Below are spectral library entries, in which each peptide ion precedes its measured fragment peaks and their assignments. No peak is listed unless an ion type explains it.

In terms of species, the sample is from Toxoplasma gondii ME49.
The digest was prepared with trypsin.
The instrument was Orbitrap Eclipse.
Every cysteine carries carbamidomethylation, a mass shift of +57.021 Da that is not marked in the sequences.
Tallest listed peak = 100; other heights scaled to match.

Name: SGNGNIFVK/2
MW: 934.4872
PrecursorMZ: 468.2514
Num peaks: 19
84.080 36 immonium K-NH3
86.096 42 immonium L/I
87.055 40 immonium N
117.066 34 a2
120.081 20 immonium F
129.102 64 y1-H2O
130.086 43 y1-NH3
145.061 55 b2
147.113 100 y1
246.181 24 y2
393.249 38 y3
399.198 9 int NGNI
506.332 18 y4
620.370 13 y5
677.398 69 y6
774.411 11 y7-NH3
791.444 51 y7
831.436 20 y8-NH3
848.469 18 y8
Confidence: 99%

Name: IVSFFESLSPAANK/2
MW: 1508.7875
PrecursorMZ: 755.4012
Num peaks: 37
102.055 9 immonium E
120.081 46 immonium F
129.102 31 y1-H2O
147.113 12 y1
167.082 7 int SP-H2O
169.097 10 int PA
185.092 9 int SP
185.165 85 a2
187.108 8 int VS
201.122 12 int SL
207.113 24 int SF-CO
213.160 43 b2
235.109 20 int SF
240.134 10 int PAA
261.157 23 y2
277.118 12 int FE
282.182 23 b3-H2O
300.192 16 b3
327.167 10 int SPAA
332.194 12 y3
354.177 11 int PAAN
382.178 13 int SFF
429.251 10 b4-H2O
483.260 10 y5-NH3
500.284 87 y5
511.222 10 int SFFE
523.275 7 y10-H2O++
587.316 56 y6
700.401 20 y7
787.433 59 y8
898.463 16 y9-H2O
916.474 74 y9
1045.532 7 y10-H2O
1063.545 67 y10
1210.608 26 y11
1279.639 7 y12-H2O
1297.646 100 y12
Confidence: 99%

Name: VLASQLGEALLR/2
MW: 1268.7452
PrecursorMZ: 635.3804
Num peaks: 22
101.071 14 immonium Q
157.134 5 int LA-CO
159.077 8 int AS
175.119 24 y1
185.129 5 int LA
185.165 45 a2
213.161 44 b2
216.098 7 int SQ
284.200 10 b3
288.205 12 y2
441.267 5 y8-H2O++
472.324 9 y4
658.397 69 y6
771.481 49 y7
882.500 8 y8-NH3
899.544 31 y8
982.559 11 b10
986.576 54 y9
1040.588 7 y10-NH3
1057.615 100 y10
1095.645 6 b11
1170.703 6 y11
Confidence: 99%